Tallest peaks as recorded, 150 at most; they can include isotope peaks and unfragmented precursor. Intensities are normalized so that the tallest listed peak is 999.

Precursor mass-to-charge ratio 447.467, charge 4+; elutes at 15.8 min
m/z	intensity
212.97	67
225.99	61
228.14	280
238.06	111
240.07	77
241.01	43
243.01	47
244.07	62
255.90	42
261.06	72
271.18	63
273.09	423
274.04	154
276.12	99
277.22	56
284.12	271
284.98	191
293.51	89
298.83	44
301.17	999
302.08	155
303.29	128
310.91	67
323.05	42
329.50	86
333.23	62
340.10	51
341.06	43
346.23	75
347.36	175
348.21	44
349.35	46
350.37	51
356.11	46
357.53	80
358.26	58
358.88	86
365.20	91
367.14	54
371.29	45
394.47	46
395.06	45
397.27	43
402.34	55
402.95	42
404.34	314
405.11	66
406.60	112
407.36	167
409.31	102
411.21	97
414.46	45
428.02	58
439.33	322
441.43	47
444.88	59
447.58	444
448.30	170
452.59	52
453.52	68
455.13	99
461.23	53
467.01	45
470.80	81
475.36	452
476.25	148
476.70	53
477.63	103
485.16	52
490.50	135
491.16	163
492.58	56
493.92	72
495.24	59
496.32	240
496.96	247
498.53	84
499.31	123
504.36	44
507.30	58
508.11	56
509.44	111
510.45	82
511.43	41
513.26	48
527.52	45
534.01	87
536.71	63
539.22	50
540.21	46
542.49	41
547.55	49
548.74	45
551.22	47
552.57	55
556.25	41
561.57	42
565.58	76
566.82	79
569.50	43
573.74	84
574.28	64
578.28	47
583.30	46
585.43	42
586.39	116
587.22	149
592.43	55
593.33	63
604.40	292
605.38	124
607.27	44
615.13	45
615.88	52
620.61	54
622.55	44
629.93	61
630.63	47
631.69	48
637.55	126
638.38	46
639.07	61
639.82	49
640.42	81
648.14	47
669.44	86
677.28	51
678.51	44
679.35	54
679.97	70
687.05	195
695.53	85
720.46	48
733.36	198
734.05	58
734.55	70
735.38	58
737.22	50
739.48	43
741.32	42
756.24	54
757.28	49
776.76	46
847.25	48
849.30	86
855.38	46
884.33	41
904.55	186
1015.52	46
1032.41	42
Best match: YHPDKNQGNEEATRK
Probability correct: 0.99
Modified residues: none; Formula: C74H115N25O27; Calculated monoisotopic mass: 1785.8394 Da; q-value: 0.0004; Observed mass: 1785.839 Da; Order not fixed by the main ion series: Y1-H2, N6-Q7, R14-K15
Explained peaks:
303.29  y2
404.34  y3
475.36  y4
604.40  y5
733.36  y6
904.55  y8
573.74  y10²⁺
695.53  y12²⁺
301.17  b2
513.26  b4
470.80  b8²⁺
586.39  y5-H2O
273.09  a2
476.25  y4 13C
605.38  y5 13C

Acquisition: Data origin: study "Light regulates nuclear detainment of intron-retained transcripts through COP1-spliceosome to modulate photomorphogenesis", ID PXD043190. The sample was prepared from Arabidopsis thaliana. Sample conditions: genotype: DCS5 overexpression (YFP tag); treatment: immunoprecipitation bait DCS5 (YFP tag). Proteins were subjected to digestion with trypsin. Instrument: Orbitrap Fusion; fragmentation: HCD. Fragments were measured at unit resolution, so match them within 0.5 m/z.